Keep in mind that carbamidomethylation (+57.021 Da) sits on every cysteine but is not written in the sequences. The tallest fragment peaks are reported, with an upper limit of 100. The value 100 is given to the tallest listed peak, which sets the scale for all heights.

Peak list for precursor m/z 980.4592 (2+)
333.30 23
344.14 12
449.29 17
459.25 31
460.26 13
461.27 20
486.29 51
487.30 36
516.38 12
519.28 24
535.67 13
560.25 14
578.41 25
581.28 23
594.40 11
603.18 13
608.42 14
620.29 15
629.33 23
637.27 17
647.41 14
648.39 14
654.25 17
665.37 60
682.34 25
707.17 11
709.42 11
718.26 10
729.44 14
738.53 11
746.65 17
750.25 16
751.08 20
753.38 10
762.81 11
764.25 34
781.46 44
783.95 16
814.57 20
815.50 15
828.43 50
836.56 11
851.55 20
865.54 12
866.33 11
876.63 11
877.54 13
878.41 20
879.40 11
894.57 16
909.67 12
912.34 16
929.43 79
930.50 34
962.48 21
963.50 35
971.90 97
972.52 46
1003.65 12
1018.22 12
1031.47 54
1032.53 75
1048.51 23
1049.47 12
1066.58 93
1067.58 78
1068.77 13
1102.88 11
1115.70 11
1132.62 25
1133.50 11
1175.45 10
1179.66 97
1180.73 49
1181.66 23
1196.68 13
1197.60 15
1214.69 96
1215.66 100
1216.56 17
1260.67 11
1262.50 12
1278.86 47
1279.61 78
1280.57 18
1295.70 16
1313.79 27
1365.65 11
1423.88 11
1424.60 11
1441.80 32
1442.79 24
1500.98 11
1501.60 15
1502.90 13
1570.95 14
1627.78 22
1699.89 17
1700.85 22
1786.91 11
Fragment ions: 578.41 = y_5, 665.37 = y_6 +S, 828.43 = y_7 +Y, 929.43 = y_8 +T, 1066.58 = y_9 +H, 1179.66 = y_10 +L, 1278.86 = y_11 +V, 1441.80 = y_12 +Y, 1627.78 = y_13 +W, 814.57 = y_13++, 333.30 = b_3 +FGQ, 519.28 = b_4 +W, 682.34 = b_5 +Y, 781.46 = b_6 +V, 894.57 = b_7 +L, 1031.47 = b_8 +H, 1132.62 = b_9 +T, 1295.70 = b_10 +Y, 1699.89 = b_14, 1048.51 = y_9-H2O, 1260.67 = y_11-H2O, 877.54 = b_7-NH3, 1115.70 = b_9-NH3, 1365.65 = b_11-NH3, 753.38 = a_6, 648.39 = y_6-NH3 or b_10++, 971.90 = precursor-H2O++, 930.50 = y_8 M+1, 1067.58 = y_9 M+1, 1133.50 = b_9 M+1, 1180.73 = y_10 M+1, 1442.79 = y_12 M+1, 1700.85 = b_14 M+1
Hits: {"FGQWYVLHTYSGMENK": "secure, 99%"}
PTMs: none
Molecular formula: C91H126N22O25S
Monoisotopic mass: 1958.8985 Da
Mass error: +2.7 ppm
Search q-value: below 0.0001
Protein's organism: Cutibacterium granulosum
Precursor neutral mass: 1958.904 Da
Residues whose order the peaks leave open: F1-Q3, G12-E14, N15-K16

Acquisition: The sample is from Cutibacterium granulosum DSM 20700. Peptides were produced with trypsin as the protease. Spectra from Orbitrap Fusion Lumos, fragmentation method CID. Fragment m/z values are accurate only to about 0.5.